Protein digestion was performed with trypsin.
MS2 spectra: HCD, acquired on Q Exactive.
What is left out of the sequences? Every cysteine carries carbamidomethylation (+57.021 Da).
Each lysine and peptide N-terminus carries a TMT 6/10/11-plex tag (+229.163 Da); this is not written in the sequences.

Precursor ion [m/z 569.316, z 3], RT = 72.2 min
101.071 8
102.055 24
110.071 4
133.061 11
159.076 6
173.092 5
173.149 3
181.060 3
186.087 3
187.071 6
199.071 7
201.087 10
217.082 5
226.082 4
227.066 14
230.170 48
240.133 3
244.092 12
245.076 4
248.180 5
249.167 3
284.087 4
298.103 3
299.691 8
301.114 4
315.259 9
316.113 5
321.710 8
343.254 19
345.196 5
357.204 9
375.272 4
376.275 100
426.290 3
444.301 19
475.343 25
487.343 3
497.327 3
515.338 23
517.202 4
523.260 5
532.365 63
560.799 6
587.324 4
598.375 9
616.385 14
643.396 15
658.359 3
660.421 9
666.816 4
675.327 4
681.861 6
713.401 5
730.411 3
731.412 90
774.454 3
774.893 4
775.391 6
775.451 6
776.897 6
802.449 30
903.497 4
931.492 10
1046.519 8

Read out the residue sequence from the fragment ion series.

In neutral form, the 3+ precursor at m/z 569.316 has a mass of 1704.926 Da.

Starting from water plus a proton (19.018), the y series reads from the C-terminus:
y1 376.275: +357.257 = K(+229.16)
y2 475.343: +99.068 = V
y3 532.365: +57.022 = G
y4 660.421: +128.056 = Q
y5 775.451: +115.030 = D
Difference between MH+ and the last y ion: 930.48 = a gap, not read here

b-ion ladder, read starting at the N-terminus, from a single proton (1.007):
b1 343.254: +342.247 = L/I with the terminal +229.16
b2 444.301: +101.047 = T
b3 515.338: +71.037 = A
b4 616.385: +101.047 = T
b5 731.412: +115.027 = D
b6 802.449: +71.037 = A
b7 931.492: +129.043 = E
b8 1046.519: +115.027 = D

Calculated mass 1704.930 Da; matched peptide ITATDAEDQGVK. The masses do not tell L from I, so that choice is not read from the ladders.

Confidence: 99%
Annotation: 101.07 (immonium Q), 102.06 (immonium E), 159.08 (internal DA-CO), 173.09 (internal TA), 186.09 (internal QG), 187.07 (internal DA), 199.07 (internal TD-H2O), 201.09 (internal AE), 217.08 (internal TD), 227.07 (internal ED-H2O), 230.17 (cleaved tag), 244.09 (internal DQ), 245.08 (internal ED), 298.10 (internal DAE-H2O), 301.11 (internal DQG), 315.26 (a1), 316.11 (internal DAE), 343.25 (b1), 376.28 (y1), 426.29 (b2-H2O), 444.30 (b2), 475.34 (y2), 487.34 (a3), 497.33 (b3-H2O), 515.34 (b3), 532.37 (y3), 598.38 (b4-H2O), 616.39 (b4), 643.40 (y4-NH3), 660.42 (y4), 713.40 (b5-H2O), 731.41 (b5), 774.45 (a6), 775.45 (y5), 802.45 (b6), 903.50 (a7), 931.49 (b7), 1046.52 (b8)